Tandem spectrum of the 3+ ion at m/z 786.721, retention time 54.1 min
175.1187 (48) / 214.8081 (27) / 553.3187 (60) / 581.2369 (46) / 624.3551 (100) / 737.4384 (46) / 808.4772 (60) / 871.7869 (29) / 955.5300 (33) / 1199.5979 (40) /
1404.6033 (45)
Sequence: LPADRDSEQFDEFALAHQLR
Estimated confidence: 90%
PTMs: none | Formula: C103H156N30O34 | Theoretical neutral mass: 2357.1400 Da | Share of listed intensity explained: 61% | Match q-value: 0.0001 | Protein's organism: Aspergillus brasiliensis | Observed mass: 2357.141 Da
Annotated peaks:
mz,ion
624.36,y(5)
808.48,y(7)
175.12,y(1)
737.44,y(6)
1199.60,y(10)
955.53,y(8)

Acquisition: The sample analysed here came from Aspergillus brasiliensis CBS 101740. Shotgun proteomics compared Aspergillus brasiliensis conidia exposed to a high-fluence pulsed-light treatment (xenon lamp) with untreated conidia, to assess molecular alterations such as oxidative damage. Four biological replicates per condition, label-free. Recorded for this sample: strain: CBS 101740; material: conidia; treatment: pulsed light; dose: 1.24 J/cm2. Proteins were subjected to digestion with trypsin. Mass spectrometer used: Q Exactive HF.